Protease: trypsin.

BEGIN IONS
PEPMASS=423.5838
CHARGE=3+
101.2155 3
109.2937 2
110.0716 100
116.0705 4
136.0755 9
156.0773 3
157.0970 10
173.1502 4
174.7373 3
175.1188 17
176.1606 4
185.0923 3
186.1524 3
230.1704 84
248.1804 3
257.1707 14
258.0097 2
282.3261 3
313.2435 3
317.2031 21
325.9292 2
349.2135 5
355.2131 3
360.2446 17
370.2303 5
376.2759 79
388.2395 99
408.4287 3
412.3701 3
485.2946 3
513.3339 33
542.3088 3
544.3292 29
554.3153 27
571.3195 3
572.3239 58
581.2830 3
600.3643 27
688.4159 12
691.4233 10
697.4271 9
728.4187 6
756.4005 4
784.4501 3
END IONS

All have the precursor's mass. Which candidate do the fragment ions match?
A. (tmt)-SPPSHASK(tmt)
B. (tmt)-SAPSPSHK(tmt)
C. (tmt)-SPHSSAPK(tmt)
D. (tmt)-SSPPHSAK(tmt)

Answer: B ((tmt)-SAPSPSHK(tmt)). Matched b and y ions stand at 2 for A, 12 for B, 2 for C and 2 for D.

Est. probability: 0.99
Labelled peaks: immonium H 110.0716 | b2 388.2395 | intact tag 230.1704 | y1 376.2759 | b4 572.3239 | y2 513.3339 | a4 544.3292 | b4-18 554.3153 | y3 600.3643 | b1 317.2031 | a2 360.2446 | y2^2 257.1707 | internal PS-28 157.0970 | y4 697.4271 | a6 728.4187 | b2-18 370.2303 | y4^2 349.2135 | b6 756.4005 | b3 485.2946 | internal PS 185.0923 | y5 784.4501